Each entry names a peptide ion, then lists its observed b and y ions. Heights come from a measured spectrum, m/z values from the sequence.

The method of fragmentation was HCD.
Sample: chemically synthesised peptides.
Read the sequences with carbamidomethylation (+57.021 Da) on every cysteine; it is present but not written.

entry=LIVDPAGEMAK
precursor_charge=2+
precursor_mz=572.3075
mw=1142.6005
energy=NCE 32
147.113 = 4.1 = y1
218.150 = 1.7 = y2
227.175 = 67.9 = b2
326.244 = 3.9 = b3
349.190 = 7.1 = y3
352.176 = 24.4 = y7++
409.689 = 1.5 = y8++
441.271 = 4.8 = b4
459.223 = 0.7 = y9++
478.233 = 1.1 = y4
535.254 = 8.2 = y5
606.292 = 3.9 = y6
703.344 = 100.0 = y7
818.371 = 35.1 = y8
917.440 = 84.1 = y9
997.502 = 0.7 = b10
1030.524 = 5.4 = y10

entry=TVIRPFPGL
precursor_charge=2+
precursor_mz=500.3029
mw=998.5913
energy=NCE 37
132.102 = 10.8 = y1
189.123 = 2.8 = y2
201.123 = 21.2 = b2
235.658 = 2.0 = b4++
284.184 = 3.2 = b5++
286.176 = 51.4 = y3
314.207 = 1.5 = b3
433.245 = 1.7 = y4
470.309 = 18.4 = b4
530.297 = 4.8 = y5
567.361 = 4.8 = b5
714.430 = 50.7 = b6
799.482 = 100.0 = y7
868.504 = 14.6 = b8
898.551 = 5.8 = y8

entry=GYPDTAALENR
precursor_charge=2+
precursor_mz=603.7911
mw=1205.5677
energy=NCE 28
175.119 = 1.1 = y1
221.092 = 3.4 = b2
289.162 = 4.7 = y2
318.145 = 0.3 = b3
387.709 = 0.6 = y7++
418.204 = 6.0 = y3
433.172 = 0.2 = b4
493.749 = 100.0 = y9++
531.289 = 10.1 = y4
534.219 = 0.7 = b5
575.280 = 0.8 = y10++
602.326 = 17.4 = y5
605.257 = 1.0 = b6
673.363 = 12.1 = y6
676.294 = 0.3 = b7
774.410 = 19.5 = y7
889.437 = 15.1 = y8
986.490 = 25.1 = y9

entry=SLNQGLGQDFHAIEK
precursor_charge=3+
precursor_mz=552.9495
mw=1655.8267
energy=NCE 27
147.113 = 7.8 = y1
201.123 = 38.3 = b2
276.155 = 9.8 = y2
299.171 = 3.4 = y5++
315.166 = 8.0 = b3
372.706 = 5.8 = y6++
389.239 = 5.6 = y3
430.219 = 2.1 = y7++
443.225 = 5.6 = b4
460.277 = 9.0 = y4
494.248 = 3.6 = y8++
500.246 = 2.0 = b5
522.759 = 39.2 = y9++
579.301 = 16.1 = y10++
597.336 = 7.8 = y5
607.812 = 83.5 = y11++
613.330 = 1.1 = b6
671.841 = 18.9 = y12++
728.863 = 100.0 = y13++
744.404 = 8.0 = y6
785.405 = 1.3 = y14++
859.431 = 10.3 = y7
913.437 = 0.4 = b9
987.489 = 2.8 = y8
1044.511 = 21.3 = y9
1157.595 = 3.1 = y10
1214.616 = 11.1 = y11

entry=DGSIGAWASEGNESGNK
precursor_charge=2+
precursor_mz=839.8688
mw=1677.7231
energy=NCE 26
147.113 = 3.5 = y1
173.056 = 1.0 = b2
260.088 = 28.6 = b3
261.156 = 2.7 = y2
318.177 = 7.9 = y3
373.172 = 6.4 = b4
405.209 = 15.7 = y4
430.193 = 8.0 = b5
501.230 = 20.9 = b6
534.252 = 5.4 = y5
589.757 = 3.3 = y11++
625.276 = 1.6 = y12++
648.295 = 4.9 = y6
653.787 = 3.4 = y13++
687.310 = 18.0 = b7
705.316 = 30.0 = y7
710.329 = 16.8 = y14++
753.845 = 3.3 = y15++
758.347 = 17.5 = b8
782.355 = 0.7 = y16++
834.359 = 19.4 = y8
845.379 = 4.2 = b9
921.391 = 82.9 = y9
974.421 = 7.9 = b10
992.428 = 100.0 = y10
1145.486 = 0.5 = b12
1178.507 = 82.8 = y11
1249.544 = 22.4 = y12
1274.528 = 3.8 = b13
1306.566 = 71.3 = y13
1361.560 = 0.8 = b14
1419.650 = 1.8 = y14

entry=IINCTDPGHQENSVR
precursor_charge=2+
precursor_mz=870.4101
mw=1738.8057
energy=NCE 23
175.119 = 6.4 = y1
227.175 = 1.8 = b2
341.218 = 3.1 = b3
361.219 = 1.4 = y3
475.262 = 2.1 = y4
501.249 = 2.1 = b4
512.252 = 2.1 = y9++
602.297 = 1.9 = b5
604.305 = 2.6 = y5
700.305 = 7.3 = y12++
717.324 = 51.5 = b6
732.363 = 8.2 = y6
757.326 = 41.2 = y13++
813.868 = 6.1 = y14++
814.376 = 2.8 = b7
871.398 = 100.0 = b8
1008.457 = 5.3 = b9
1023.497 = 88.9 = y9
1138.524 = 7.8 = y10
1239.571 = 6.1 = y11
1399.602 = 2.5 = y12

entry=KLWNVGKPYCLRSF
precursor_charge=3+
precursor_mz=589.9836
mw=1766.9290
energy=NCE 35
166.086 = 7.7 = y1
242.186 = 8.3 = b2
253.118 = 2.3 = y2
341.671 = 0.4 = y5++
409.219 = 5.6 = y3
423.202 = 0.8 = y6++
428.266 = 6.0 = b3
462.277 = 0.7 = b8++
471.729 = 31.5 = y7++
522.303 = 9.0 = y4
535.776 = 4.2 = y8++
542.309 = 3.0 = b4
543.808 = 0.6 = b9++
564.287 = 4.8 = y9++
613.821 = 5.5 = y10++
641.377 = 6.1 = b5
670.843 = 9.1 = y11++
682.334 = 30.1 = y5
698.398 = 4.1 = b6
763.882 = 14.4 = y12++
820.424 = 6.8 = y13++
826.493 = 4.0 = b7
845.397 = 26.1 = y6
942.450 = 100.0 = y7
1070.545 = 4.0 = y8
1127.567 = 16.8 = y9
1226.635 = 4.6 = y10
1340.678 = 2.4 = y11

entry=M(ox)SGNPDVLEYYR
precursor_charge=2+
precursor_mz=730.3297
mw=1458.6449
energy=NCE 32
175.119 = 10.0 = y1
235.075 = 27.0 = b2
292.096 = 5.3 = b3
338.182 = 5.9 = y2
406.139 = 15.3 = b4
501.246 = 15.3 = y3
503.192 = 1.0 = b5
527.764 = 11.4 = y8++
618.219 = 0.9 = b6
630.288 = 16.3 = y4
717.287 = 1.3 = b7
743.372 = 28.3 = y5
842.441 = 29.1 = y6
957.468 = 14.3 = y7
1054.520 = 100.0 = y8
1168.563 = 9.3 = y9
1225.585 = 14.6 = y10
1312.617 = 6.5 = y11

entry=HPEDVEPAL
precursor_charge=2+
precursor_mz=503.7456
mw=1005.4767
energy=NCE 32
132.102 = 19.7 = y1
203.139 = 6.0 = y2
235.119 = 23.4 = b2
289.632 = 1.0 = b5++
300.192 = 34.5 = y3
354.153 = 3.6 = b6++
364.162 = 1.2 = b3
402.680 = 1.2 = b7++
479.188 = 7.9 = b4
578.257 = 22.5 = b5
707.299 = 100.0 = b6
804.352 = 1.0 = b7
875.389 = 13.4 = b8

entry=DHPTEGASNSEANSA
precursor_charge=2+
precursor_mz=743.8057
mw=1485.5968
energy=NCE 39
177.087 = 30.5 = y2
253.093 = 100.0 = b2
291.130 = 6.0 = y3
350.146 = 6.2 = b3
354.651 = 2.4 = b7++
362.167 = 1.1 = y4
398.167 = 1.4 = b8++
451.194 = 6.6 = b4
455.188 = 2.1 = b9++
498.704 = 10.5 = b10++
563.226 = 2.6 = b11++
580.236 = 9.8 = b5
637.258 = 12.2 = b6
699.282 = 0.7 = b14++
708.295 = 28.2 = b7
795.327 = 10.6 = b8
909.370 = 10.8 = b9
996.402 = 7.4 = b10
1125.444 = 7.9 = b11
1196.481 = 4.2 = b12

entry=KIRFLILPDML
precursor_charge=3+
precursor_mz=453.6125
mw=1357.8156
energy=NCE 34
132.102 = 100.0 = y1
242.186 = 13.0 = b2
263.142 = 11.0 = y2
329.724 = 5.2 = b5++
386.266 = 40.4 = b6++
398.287 = 2.5 = b3
442.808 = 64.3 = b7++
475.222 = 0.7 = y4
491.334 = 3.6 = b8++
545.356 = 1.3 = b4
548.847 = 36.0 = b9++
614.368 = 2.3 = b10++
658.440 = 9.9 = b5
771.524 = 43.2 = b6
884.608 = 38.5 = b7
1096.688 = 20.9 = b9

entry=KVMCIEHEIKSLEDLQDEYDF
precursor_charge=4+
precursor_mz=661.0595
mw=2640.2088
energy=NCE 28
166.086 = 100.0 = y1
281.113 = 46.6 = y2
444.177 = 2.6 = y3
449.717 = 2.7 = b7++
514.239 = 7.0 = b8++
570.781 = 5.7 = b9++
571.616 = 5.6 = b14+++
609.311 = 9.4 = b15+++
634.828 = 2.9 = b10++
651.997 = 15.4 = b16+++
678.344 = 2.9 = b11++
690.340 = 52.1 = b17+++
733.354 = 20.7 = b18+++
734.886 = 3.4 = b12++
799.407 = 13.6 = b13++
826.051 = 5.7 = b20+++
856.921 = 13.3 = b14++
913.463 = 19.3 = b15++
977.492 = 12.0 = b16++
1035.006 = 18.0 = b17++
1099.527 = 19.2 = b18++
1140.554 = 3.9 = b9

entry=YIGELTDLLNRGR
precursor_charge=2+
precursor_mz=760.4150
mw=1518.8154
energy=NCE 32
175.119 = 68.5 = y1
277.155 = 47.5 = b2
334.176 = 21.1 = b3
364.730 = 100.0 = y6++
463.219 = 22.2 = b4
529.309 = 48.3 = y9++
622.341 = 47.8 = y11++
678.883 = 25.1 = y12++
728.453 = 85.5 = y6
792.377 = 42.0 = b7
1243.675 = 27.1 = y11

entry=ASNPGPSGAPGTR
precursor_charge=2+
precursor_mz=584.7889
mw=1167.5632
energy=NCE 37
159.076 = 12.3 = b2
175.119 = 11.8 = y1
273.119 = 11.5 = b3
371.696 = 74.9 = y8++
400.206 = 9.6 = y9++
430.241 = 51.6 = y4
448.733 = 77.1 = y10++
501.278 = 8.6 = y5
558.299 = 39.7 = y6
645.331 = 36.5 = y7
742.384 = 96.5 = y8
799.406 = 77.3 = y9
896.458 = 100.0 = y10